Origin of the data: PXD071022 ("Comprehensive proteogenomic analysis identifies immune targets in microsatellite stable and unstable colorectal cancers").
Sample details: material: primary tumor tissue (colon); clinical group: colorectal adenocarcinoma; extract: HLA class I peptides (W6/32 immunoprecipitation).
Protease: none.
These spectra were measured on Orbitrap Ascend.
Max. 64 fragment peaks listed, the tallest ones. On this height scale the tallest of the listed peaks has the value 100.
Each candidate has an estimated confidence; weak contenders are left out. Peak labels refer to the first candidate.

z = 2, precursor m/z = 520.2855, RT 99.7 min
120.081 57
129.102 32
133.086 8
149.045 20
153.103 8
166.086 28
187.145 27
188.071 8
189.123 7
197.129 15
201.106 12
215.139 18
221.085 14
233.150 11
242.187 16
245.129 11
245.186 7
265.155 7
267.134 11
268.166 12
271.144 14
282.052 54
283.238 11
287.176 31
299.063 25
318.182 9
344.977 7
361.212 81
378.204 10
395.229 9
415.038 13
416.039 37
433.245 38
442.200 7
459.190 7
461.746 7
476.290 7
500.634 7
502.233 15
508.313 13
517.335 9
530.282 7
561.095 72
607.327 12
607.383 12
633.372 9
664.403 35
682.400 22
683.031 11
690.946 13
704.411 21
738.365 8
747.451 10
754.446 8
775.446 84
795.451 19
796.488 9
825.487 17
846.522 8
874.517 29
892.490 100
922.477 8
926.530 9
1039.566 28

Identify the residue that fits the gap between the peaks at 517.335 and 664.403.
The peaks are 147.068 apart, matching phenylalanine (F) with residue mass 147.068.

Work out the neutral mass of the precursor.
Neutral mass = 2 × (m/z − 1.00728) = 1038.556 Da.

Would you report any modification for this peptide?
No, none.

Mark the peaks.
y2+ +AV 189.123, y5+ +SKI 517.335, y6+ +F 664.403, y7+ +M 795.451, y8+ +P 892.490, b2+ +FP 245.129, b6+ 738.365, b8++ +IA 461.746, parent+ 1039.566, int FSKI 476.290, immonium F 120.081

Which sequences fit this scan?
FPMFSKIAV - 0.99
Looks chimeric with: LTAFVLKTF, charge 2, m/z 520.31; its peaks: y1+ 166.086, b2+ 215.139, y2+ 267.134, y3+ 395.229, b4+ 433.245, y4+ 508.313, y5+ 607.383, y6+ 754.446, y7+ 825.487, y8+ 926.530